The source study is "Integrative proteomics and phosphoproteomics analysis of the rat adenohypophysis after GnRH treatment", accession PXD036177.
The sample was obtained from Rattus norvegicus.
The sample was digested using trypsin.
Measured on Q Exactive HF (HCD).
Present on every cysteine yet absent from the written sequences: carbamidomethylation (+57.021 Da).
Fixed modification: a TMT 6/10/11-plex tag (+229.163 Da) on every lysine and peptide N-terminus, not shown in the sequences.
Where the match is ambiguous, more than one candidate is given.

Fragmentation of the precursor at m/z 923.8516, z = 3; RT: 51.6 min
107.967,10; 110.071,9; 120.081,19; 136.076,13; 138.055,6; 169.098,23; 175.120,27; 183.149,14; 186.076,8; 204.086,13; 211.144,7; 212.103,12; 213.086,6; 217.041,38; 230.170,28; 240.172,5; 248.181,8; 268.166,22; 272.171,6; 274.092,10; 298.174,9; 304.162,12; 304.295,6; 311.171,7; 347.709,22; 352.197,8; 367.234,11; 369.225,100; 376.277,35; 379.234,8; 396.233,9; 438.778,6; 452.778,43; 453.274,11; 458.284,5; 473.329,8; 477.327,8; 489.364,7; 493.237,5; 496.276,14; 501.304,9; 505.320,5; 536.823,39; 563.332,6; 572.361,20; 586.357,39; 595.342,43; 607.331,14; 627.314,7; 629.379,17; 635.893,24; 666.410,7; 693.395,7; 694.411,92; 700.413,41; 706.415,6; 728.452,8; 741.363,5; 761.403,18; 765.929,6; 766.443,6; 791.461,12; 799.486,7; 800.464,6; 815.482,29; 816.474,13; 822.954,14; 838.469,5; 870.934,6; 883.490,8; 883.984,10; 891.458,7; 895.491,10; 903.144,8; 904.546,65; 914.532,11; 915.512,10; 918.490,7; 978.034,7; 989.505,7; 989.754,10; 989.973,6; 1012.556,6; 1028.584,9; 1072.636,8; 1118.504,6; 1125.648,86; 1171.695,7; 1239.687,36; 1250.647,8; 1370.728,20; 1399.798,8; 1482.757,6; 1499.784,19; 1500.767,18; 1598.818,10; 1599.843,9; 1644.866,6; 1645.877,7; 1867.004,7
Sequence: DLHVPIPAVVEMNPNVSVFIPPR - near certain, 99%
Elemental formula: C125[13C]4H206N31[15N]O33S; Monoisotopic mass: 2768.5250 Da; Error: +2.9 ppm; Explained intensity: 69%; Neutral mass: 2768.533 Da
Peak labels: y1 (175.120) | y2 (272.171) | y3 (369.225) | y5 (629.379) | y6 (728.452) | y7 (815.482) | y9 (1028.584) | y10 (1125.648) | y10²⁺ (563.332) | y11 (1239.687) | y12 (1370.728) | y13 (1499.784) | y14 (1598.818) | b2 (458.284) | b3 (595.342) | b3²⁺ (298.174) | b4 (694.411) | b4²⁺ (347.709) | b5 (791.461) | b5²⁺ (396.233) | b6 (904.546) | b6²⁺ (452.778) | b7²⁺ (501.304) | b8 (1072.636) | b8²⁺ (536.823) | b9 (1171.695) | b9²⁺ (586.357) | b10²⁺ (635.893) | b11 (1399.798) | b11²⁺ (700.413) | b12²⁺ (765.929) | b13²⁺ (822.954) | b16²⁺ (978.034) | y3-NH3 (352.197) | y13-NH3 (1482.757) | b17-H2O²⁺ (1012.556) | a4 (666.410) | PA internal (169.098) | PI-CO internal (183.149) | PI internal (211.144) | NP internal (212.103) | PAV internal (268.166) | PNV internal (311.171) | PAVV internal (367.234) | PIPA internal (379.234) | PAVVE internal (496.276) | PAVVEM internal (627.314) | imm. H (110.071) | imm. F (120.081) | cleaved tag (230.170)